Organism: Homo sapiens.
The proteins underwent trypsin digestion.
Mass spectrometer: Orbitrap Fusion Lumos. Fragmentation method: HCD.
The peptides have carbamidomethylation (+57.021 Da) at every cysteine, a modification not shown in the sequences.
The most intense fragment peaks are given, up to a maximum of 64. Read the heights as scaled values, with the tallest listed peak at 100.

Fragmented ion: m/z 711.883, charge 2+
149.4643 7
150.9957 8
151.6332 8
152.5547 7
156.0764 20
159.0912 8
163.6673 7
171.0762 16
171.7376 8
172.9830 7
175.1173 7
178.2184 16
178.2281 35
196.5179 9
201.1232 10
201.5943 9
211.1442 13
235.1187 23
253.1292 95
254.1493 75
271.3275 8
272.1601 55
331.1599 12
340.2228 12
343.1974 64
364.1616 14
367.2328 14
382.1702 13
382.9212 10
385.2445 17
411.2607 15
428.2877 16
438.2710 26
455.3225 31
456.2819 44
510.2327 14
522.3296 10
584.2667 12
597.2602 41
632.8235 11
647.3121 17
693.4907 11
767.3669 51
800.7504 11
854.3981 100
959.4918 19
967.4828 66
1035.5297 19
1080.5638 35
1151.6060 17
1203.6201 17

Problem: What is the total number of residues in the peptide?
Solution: The peptide has 14 residues.

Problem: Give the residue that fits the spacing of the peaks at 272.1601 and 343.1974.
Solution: Gap of 71.0373 observed, consistent with residue mass 71.0371 for alanine (A).

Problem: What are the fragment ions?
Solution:
  156.0764 y1
  201.1232 int. SL
  235.1187 y2-H2O
  253.1292 y2
  254.1493 b3-H2O
  272.1601 b3
  343.1974 b4
  364.1616 y3-H2O
  382.1702 y3
  385.2445 int. SLAL
  428.2877 a5
  438.2710 b5-H2O
  456.2819 b5
  510.2327 y4
  597.2602 y5
  767.3669 y7
  854.3981 y8
  967.4828 y9
  1080.5638 y10
  1151.6060 y11

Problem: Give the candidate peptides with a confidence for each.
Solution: ASLALLSGLSQEPH
Reliability: high, 99%

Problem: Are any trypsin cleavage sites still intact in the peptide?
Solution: None present.

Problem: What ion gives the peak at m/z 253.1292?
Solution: At m/z 253.1292 the ion is y2, which denotes the last 2 residues (PH), charge 1+.

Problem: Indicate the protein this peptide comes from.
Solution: Gasdermin-D (GSDMD, P57764), residues 471 to 484.

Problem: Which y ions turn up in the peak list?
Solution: y1, y2, y3, y4, y5, y7, y8, y9, y10 and y11.